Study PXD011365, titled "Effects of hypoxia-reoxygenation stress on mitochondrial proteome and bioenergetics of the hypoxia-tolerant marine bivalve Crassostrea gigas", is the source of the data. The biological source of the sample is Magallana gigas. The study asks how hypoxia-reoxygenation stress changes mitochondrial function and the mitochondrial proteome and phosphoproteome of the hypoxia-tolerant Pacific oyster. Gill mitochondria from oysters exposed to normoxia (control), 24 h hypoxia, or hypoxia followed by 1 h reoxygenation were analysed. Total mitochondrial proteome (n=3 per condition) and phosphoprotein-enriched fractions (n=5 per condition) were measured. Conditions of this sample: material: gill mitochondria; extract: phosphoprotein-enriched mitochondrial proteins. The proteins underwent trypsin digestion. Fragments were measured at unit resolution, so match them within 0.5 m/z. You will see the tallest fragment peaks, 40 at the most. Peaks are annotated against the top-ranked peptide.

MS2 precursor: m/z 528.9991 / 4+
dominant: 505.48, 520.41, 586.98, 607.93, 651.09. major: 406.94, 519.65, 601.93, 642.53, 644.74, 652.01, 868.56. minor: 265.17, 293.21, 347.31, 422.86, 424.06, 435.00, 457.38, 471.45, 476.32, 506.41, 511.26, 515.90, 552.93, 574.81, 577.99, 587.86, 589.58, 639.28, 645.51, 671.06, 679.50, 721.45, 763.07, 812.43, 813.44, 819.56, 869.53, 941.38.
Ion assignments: y3+ +TAR at 347.31; y4+ +E at 476.32; y5+ +L at 589.58; y7++ +KE at 424.06; y8++ +Y at 505.48; y9++ +Y at 586.98; y10+++ +E at 435.00; y14+++ at 607.93; b2+ +YE at 293.21; b6+ at 812.43; b6++ at 406.94; b7+ +E at 941.38; b7++ at 471.45; b8++ +Y at 552.93; b11++ +YKE at 763.07; b12++ +L at 819.56; y9-H2O++ at 577.99; y10-H2O++ at 642.53; b5-H2O+ at 679.50; a2+ at 265.17; y15+++ or y10++ at 651.09; b6+ iso1 at 813.44
Peptide matches:
* YEKEFDEYYKELETAR (99%)
Chemical formula: C96H137N21O33 | Calculated monoisotopic mass: 2111.9688 Da | Cleavages seen: 8 of 15 | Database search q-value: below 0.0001 | Order taken from the database: Y1-E2, K3-D6, K10-E11, T14-R16